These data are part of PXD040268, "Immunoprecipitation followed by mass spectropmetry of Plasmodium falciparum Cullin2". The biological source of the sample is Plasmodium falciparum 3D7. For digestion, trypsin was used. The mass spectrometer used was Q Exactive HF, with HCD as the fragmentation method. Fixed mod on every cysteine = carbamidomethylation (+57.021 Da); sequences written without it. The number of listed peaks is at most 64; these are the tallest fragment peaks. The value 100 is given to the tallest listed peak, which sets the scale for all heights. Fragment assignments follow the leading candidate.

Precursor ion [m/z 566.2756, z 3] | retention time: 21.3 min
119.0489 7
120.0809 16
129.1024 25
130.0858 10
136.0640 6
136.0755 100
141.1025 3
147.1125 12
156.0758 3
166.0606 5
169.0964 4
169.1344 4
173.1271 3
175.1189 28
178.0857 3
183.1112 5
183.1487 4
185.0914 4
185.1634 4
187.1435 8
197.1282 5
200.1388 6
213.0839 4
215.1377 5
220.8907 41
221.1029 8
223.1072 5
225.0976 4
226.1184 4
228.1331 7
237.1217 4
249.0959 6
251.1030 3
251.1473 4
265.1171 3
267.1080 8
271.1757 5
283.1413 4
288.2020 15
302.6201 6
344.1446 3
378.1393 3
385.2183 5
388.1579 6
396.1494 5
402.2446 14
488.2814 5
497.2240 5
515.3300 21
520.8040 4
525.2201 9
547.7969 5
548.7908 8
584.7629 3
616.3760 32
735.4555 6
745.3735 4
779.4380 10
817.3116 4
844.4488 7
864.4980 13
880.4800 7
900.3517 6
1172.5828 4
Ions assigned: y1 +R 175.12 | y2 +I 288.20 | y3 +N 402.24 | y4 +L 515.33 | y5 +T 616.38 | y6 +Y 779.44 | y7 +T 880.48 | y9 +YE 1172.58 | b2 +YS 251.10 | b3 +H 388.16 | b4 +H 525.22 | b6 +YE 817.31 | y2-NH3 271.18 | y3-NH3 385.22 | b7-H2O 900.35 | a2 223.11 | a4 497.22 | internal TL-CO 187.14 | internal TL-H2O 197.13 | internal LN-CO 200.14 | internal TL 215.14 | internal SH 225.10 | internal LN 228.13 | internal TY-CO 237.12 | internal TY 265.12 | imm. Y 136.08
Possible identities:
1. YSHHYETYTLNIR, very high, 99%
Modifications: none | Molecular formula: C77H109N21O23 | Share of listed intensity explained: 54% | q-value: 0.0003 | Protein match: Rhoptry neck protein 3 (PF3D7_1252100, Q8I4R5) | Protein positions: 951-963 | Order not shown by the fragments: Y1-S2, Y5-E6